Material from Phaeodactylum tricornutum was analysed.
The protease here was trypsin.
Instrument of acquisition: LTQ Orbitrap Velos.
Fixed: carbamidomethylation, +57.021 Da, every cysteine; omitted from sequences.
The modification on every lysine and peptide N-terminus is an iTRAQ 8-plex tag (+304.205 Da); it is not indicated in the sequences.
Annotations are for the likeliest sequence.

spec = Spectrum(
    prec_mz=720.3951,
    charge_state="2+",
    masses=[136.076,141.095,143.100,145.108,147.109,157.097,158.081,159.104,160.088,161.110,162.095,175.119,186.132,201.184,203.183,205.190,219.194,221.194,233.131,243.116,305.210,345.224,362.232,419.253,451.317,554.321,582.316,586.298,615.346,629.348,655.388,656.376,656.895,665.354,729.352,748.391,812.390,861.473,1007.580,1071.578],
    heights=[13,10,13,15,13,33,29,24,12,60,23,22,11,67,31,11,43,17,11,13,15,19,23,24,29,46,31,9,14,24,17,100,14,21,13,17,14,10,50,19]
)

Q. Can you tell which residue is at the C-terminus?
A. Lysine, symbol K.

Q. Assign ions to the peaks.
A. 451.32 y1; 362.23 b1; 419.25 b2; 582.32 b3; 729.35 b4; 665.35 b4-CH4SO; 812.39 b5-CH4SO; 554.32 a3; 136.08 immonium Y; 305.21 tag ion

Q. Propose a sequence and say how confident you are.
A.
  GGYM[+15.9949]M[+15.9949]IK | very high

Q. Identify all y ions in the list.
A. y1.